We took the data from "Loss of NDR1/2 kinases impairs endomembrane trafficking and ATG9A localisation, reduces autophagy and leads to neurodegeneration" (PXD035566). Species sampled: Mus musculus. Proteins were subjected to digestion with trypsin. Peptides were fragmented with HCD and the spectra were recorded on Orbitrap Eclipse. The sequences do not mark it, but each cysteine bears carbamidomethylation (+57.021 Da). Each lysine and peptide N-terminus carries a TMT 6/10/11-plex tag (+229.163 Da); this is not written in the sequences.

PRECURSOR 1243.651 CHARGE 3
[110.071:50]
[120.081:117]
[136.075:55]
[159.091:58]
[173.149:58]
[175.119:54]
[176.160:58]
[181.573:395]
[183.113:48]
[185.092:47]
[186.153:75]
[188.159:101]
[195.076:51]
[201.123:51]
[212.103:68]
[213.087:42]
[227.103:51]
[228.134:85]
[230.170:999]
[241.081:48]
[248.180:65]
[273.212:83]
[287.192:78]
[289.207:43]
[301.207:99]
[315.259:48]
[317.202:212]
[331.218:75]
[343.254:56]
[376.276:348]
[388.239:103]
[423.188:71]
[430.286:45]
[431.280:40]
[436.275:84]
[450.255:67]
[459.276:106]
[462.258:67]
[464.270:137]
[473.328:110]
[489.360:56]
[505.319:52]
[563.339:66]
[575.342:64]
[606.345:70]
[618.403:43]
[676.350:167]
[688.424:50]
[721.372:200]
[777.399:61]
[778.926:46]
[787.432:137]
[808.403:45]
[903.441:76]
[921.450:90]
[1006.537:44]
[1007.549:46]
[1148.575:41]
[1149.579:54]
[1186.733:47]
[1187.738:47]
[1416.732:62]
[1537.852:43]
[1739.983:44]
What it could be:
* SFPDTGSLNLDLEEQNPNVQDILGELREK - 0.90
Modifications: only the fixed ones
Molecular formula: C156[13C]8H264N40[15N]2O56
Theoretical neutral mass: 3727.9310 Da
Backbone bonds with an ion: 10 of 28
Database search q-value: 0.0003
Taxon: Mus musculus
Neutral mass: 3727.931 Da
Residues whose order the peaks leave open: P3-D4, G6-S7, L8-N9, L10-N16, P17-D21, I22-R27
Interpreted peaks: 376.276 is y1, 505.319 is y2, 1186.733 is y8, 1739.983 is y13, 317.202 is b1, 464.270 is b2, 676.350 is b4, 777.399 is b5, 921.450 is b7, 1148.575 is b9, 903.441 is b7-H2O, 289.207 is a1, 436.275 is a2, 120.081 is immonium F, 230.170 is cleaved tag, 1149.579 is b9 M+1, 1187.738 is y8 M+1